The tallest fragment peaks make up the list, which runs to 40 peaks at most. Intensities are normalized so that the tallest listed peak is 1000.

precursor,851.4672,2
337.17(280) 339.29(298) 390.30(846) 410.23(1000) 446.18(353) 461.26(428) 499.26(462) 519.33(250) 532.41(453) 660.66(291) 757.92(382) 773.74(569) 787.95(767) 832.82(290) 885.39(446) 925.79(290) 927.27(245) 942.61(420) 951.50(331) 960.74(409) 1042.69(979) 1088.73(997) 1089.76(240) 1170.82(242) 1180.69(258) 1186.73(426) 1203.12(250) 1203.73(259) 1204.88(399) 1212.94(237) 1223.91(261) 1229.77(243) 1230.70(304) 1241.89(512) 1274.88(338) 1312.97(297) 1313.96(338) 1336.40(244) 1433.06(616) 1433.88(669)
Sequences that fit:
1. [+57.0215]-VLSAADKSNVKAAWGK, probability 90%
Theoretical neutral mass: 1700.9210 Da
Matched intensity: 62%
Backbone bonds with an ion: 10 of 15
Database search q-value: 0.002
Measured neutral mass: 1700.920 Da
Order not shown by the fragments: S3-A4, S8-V10, W14-K16
Assignments: y3 = 390.30; y4 = 461.26; y5 = 532.41; y6 = 660.66; y9 = 960.74; y10 = 1088.73; y11 = 1203.73; y12 = 1274.88; y14 = 1433.06; y15++ = 773.74; b5 = 499.26; b10 = 1042.69; b11 = 1170.82; b12 = 1241.89; b13 = 1312.97; b3-H2O = 339.29; b4-H2O = 410.23; b9-H2O = 925.79; b12-H2O = 1223.91; y10 M+1 = 1089.76; y14 M+1 = 1433.88

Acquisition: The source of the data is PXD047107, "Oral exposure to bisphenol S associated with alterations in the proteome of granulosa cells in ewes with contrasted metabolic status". Sample origin: Ovis aries. The study examines how chronic oral bisphenol S exposure (0 or 50 µg/kg/day) affects the granulosa cell proteome of ewes on restricted or well-fed diets, in a 2x2 design with 4 pooled biological replicates per group. Sample details: strain: Ile-de-France; material: granulosa cells from preovulatory follicles; fraction: gel band 4. The digestion used trypsin. Spectrometer: LTQ Orbitrap Velos. Fragments were measured at unit resolution, so match them within 0.5 m/z.